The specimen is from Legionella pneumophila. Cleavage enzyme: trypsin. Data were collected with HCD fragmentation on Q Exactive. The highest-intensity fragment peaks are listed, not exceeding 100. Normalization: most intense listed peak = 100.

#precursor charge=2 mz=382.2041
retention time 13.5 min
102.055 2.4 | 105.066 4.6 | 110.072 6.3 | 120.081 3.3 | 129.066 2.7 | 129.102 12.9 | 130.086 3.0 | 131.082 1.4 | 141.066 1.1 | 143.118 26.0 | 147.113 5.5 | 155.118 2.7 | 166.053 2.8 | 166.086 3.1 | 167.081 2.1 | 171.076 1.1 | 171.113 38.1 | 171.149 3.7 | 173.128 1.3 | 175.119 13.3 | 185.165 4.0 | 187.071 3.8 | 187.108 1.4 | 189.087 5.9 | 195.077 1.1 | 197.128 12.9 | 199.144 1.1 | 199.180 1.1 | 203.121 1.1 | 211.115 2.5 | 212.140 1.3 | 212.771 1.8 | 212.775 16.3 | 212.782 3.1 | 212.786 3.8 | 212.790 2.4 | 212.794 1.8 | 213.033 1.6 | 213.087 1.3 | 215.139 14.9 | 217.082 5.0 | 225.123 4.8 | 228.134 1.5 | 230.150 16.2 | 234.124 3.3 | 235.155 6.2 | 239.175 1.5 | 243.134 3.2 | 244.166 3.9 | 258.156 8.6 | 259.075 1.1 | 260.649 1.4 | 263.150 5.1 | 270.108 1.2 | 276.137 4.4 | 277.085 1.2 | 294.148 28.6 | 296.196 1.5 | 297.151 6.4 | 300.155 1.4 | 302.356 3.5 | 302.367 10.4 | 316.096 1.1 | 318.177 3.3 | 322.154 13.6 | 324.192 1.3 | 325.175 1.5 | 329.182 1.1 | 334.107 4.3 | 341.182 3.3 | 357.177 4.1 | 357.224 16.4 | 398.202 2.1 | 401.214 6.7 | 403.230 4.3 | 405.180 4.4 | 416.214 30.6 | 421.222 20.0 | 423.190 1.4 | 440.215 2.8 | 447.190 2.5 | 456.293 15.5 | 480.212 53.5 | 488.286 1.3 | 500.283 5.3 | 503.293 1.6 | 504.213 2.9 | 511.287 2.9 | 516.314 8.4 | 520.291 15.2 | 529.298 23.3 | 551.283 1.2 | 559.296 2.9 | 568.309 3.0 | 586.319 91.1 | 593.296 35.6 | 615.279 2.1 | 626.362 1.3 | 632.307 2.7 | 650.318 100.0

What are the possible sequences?
LGLGEM[Oxidation]K
Conf.: 99%

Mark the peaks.
  102.055 imm. E
  129.102 y1-H2O
  130.086 y1-NH3
  143.118 a2
  147.113 y1
  171.113 b2
  228.134 internal GLG
  230.150 y2-CH4SO
  276.137 y2-H2O
  294.148 y2
  297.151 y5^2+
  300.155 internal LGE
  316.096 internal GEM[Oxidation]-H2O
  334.107 internal GEM[Oxidation]
  357.177 internal GLGE
  405.180 y3-H2O
  416.214 y4-CH4SO
  423.190 y3
  447.190 internal LGEM[Oxidation]
  480.212 y4
  529.298 y5-CH4SO
  586.319 y6-CH4SO
  593.296 y5
  632.307 y6-H2O
  650.318 y6

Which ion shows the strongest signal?
The signal at m/z 650.318 is annotated y6: the last 6 residues (GLGEMK), charge 1+.

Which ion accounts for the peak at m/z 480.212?
The peak at m/z 480.212 belongs to y4, i.e. the last 4 residues (GEMK), charge 1+.

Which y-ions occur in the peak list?
y1, y2, y3, y4, y5 and y6.